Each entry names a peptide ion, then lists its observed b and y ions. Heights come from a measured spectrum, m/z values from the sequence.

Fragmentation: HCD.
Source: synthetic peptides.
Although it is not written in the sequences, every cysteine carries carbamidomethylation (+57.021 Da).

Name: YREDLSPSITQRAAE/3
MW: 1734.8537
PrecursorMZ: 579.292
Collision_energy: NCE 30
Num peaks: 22
148.060 17 y1
219.098 7 y2
338.175 7 y6²⁺
382.682 10 b6²⁺
431.209 9 b7²⁺
446.236 9 y4
474.725 7 b8²⁺
486.759 52 y9²⁺
564.241 17 b4
574.294 31 y5
581.791 5 b10²⁺
675.342 100 y6
677.325 27 b5
723.870 11 b12²⁺
759.389 9 b13²⁺
764.357 79 b6
788.426 26 y7
794.908 17 b14²⁺
875.458 23 y8
948.442 30 b8
972.511 16 y9
1061.526 7 b9

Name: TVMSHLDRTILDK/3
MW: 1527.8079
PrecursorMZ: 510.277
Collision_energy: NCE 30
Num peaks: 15
147.113 17 y1
201.123 24 b2
262.140 17 y2
375.224 5 y3
487.287 2 y8²⁺
521.261 2 b9²⁺
555.817 16 y9²⁺
599.333 28 y10²⁺
634.345 1 b11²⁺
664.853 100 y11²⁺
691.858 4 b12²⁺
714.387 8 y12²⁺
745.457 3 y6
860.484 3 y7
973.568 5 y8

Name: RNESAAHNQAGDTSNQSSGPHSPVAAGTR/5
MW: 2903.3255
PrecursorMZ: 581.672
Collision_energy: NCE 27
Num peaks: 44
175.119 2 y1
202.616 3 y4²⁺
238.135 3 y5²⁺
333.188 15 y3
336.195 8 y7²⁺
360.504 2 b10³⁺
383.683 3 b7²⁺
400.194 1 b3
404.225 17 y4
417.854 1 b12³⁺
440.705 7 b8²⁺
448.241 3 y9²⁺
451.229 2 y14³⁺
451.536 9 b13³⁺
475.262 28 y5
489.243 3 y15³⁺
496.767 6 y10²⁺
504.734 23 b9²⁺
518.561 5 b15³⁺
525.278 13 y11²⁺
540.253 28 b10²⁺
558.263 3 b5
561.247 13 b16³⁺
568.794 62 y12²⁺
574.331 3 y6
590.258 6 b17³⁺
612.310 100 y13²⁺
626.277 65 b12²⁺
629.300 5 b6
671.383 22 y7
676.339 23 y14²⁺
676.801 41 b13²⁺
720.317 26 b14²⁺
733.361 23 y15²⁺
745.324 2 b22³⁺
758.416 9 y8
766.359 5 b7
776.877 5 y16²⁺
777.338 20 b15²⁺
810.697 3 b24³⁺
834.376 2 b25³⁺
841.367 2 b16²⁺
880.402 2 b8
895.474 2 y9

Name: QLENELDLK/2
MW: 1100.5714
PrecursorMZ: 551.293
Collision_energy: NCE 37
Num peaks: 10
147.113 61 y1
242.150 7 b2
260.197 100 y2
371.193 3 b3
375.224 39 y3
488.308 23 y4
617.350 13 y5
731.393 23 y6
860.436 22 y7
973.520 4 y8

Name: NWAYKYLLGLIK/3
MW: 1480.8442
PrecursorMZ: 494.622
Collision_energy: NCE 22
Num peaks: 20
147.113 2 y1
260.197 1 y2
272.197 3 y5²⁺
301.130 18 b2
372.167 4 b3
373.281 1 y3
410.271 2 y7²⁺
430.302 16 y4
470.240 2 b7²⁺
474.318 4 y8²⁺
535.230 1 b4
543.386 16 y5
555.850 16 y9²⁺
591.368 100 y10²⁺
656.471 4 y6
684.408 10 y11²⁺
819.534 5 y7
826.388 3 b6
939.472 2 b7
947.629 1 y8

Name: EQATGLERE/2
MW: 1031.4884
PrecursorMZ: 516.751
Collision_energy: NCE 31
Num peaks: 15
148.060 44 y1
258.108 29 b2
304.162 14 y2
329.146 8 b3
352.682 10 y6²⁺
388.201 3 y7²⁺
433.204 33 y3
443.225 12 b8²⁺
546.288 17 y4
600.299 5 b6
603.310 100 y5
704.357 71 y6
775.394 97 y7
885.442 9 b8
903.453 11 y8

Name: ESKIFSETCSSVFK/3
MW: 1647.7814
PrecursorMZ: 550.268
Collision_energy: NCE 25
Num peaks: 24
147.113 22 y1
173.092 2 b3²⁺
197.128 3 y3²⁺
217.082 21 b2
284.160 4 y5²⁺
294.181 29 y2
345.177 2 b3
364.176 27 y6²⁺
393.250 8 y3
411.206 3 b7²⁺
414.700 39 y7²⁺
458.261 5 b4
461.729 3 b8²⁺
479.221 3 y8²⁺
480.282 20 y4
567.314 81 y5
605.329 8 b5
692.361 4 b6
727.344 100 y6
821.404 12 b7
828.392 78 y7
922.452 4 b8
957.435 8 y8
1044.467 4 y9

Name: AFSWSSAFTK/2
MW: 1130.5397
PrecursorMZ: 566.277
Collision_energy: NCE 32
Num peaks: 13
147.113 8 y1
219.113 45 b2
248.160 14 y2
306.145 14 b3
395.229 15 y3
413.708 3 y7²⁺
466.266 9 y4
553.298 19 y5
640.330 73 y6
666.288 2 b6
826.409 36 y7
913.441 100 y8
1060.510 2 y9

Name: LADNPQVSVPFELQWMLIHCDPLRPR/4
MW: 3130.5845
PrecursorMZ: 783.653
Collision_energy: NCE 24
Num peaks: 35
185.128 11 b2
300.155 6 b3
319.708 14 y5²⁺
414.198 23 b4
457.237 1 y7²⁺
511.251 4 b5
525.767 5 y8²⁺
531.943 4 y12³⁺
582.309 6 y9²⁺
612.324 4 y14³⁺
638.410 6 y5
638.851 10 y10²⁺
639.310 5 b6
655.338 1 y15³⁺
704.371 15 y11²⁺
736.712 100 y17³⁺
738.378 14 b7
769.734 13 y18³⁺
797.411 27 y12²⁺
798.745 16 y19³⁺
825.410 6 b8
831.768 5 y20³⁺
861.440 15 y13²⁺
874.454 1 y21³⁺
906.805 44 y22³⁺
917.982 6 y14²⁺
924.479 10 b9
944.819 3 y23³⁺
982.503 5 y15²⁺
1056.037 5 y16²⁺
1104.564 56 y17²⁺
1154.098 4 y18²⁺
1197.614 11 y19²⁺
1247.148 5 y20²⁺
1297.642 3 b12